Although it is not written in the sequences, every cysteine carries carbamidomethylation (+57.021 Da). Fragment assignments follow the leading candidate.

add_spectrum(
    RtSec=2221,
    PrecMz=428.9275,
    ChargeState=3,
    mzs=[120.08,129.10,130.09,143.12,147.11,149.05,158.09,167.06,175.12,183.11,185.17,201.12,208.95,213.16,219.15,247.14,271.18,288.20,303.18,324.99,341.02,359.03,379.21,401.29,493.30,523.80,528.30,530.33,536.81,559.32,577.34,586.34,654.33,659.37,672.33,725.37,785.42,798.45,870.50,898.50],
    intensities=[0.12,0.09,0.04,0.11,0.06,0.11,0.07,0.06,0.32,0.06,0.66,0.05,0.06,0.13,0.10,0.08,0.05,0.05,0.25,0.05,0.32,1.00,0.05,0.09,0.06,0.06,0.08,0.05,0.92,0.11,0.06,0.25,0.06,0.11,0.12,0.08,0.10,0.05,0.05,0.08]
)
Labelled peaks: 158.09 [y1-NH3] | 175.12 [y1] | 185.17 [a2] | 213.16 [b2] | 271.18 [y2-NH3] | 288.20 [y2] | 401.29 [y3] | 493.30 [y8²⁺] | 528.30 [y9-NH3²⁺] | 530.33 [y4] | 536.81 [y9²⁺] | 577.34 [y10-H2O²⁺] | 586.34 [y10²⁺] | 659.37 [y5] | 798.45 [y6-NH3]
Rank 1: IVSGLREEILR (0.99)
Mods: none | Elemental formula: C56H101N17O17 | Cleavages seen: 8 of 10 | Protein: KICSTOR complex protein SZT2 (SZT2, Q5T011) | Location: 680-690 | Protein's organism: Homo sapiens | Measured neutral mass: 1283.761 Da

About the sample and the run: The biological source of the sample is Homo sapiens. The sample was digested using trypsin. Peptides were fragmented with HCD.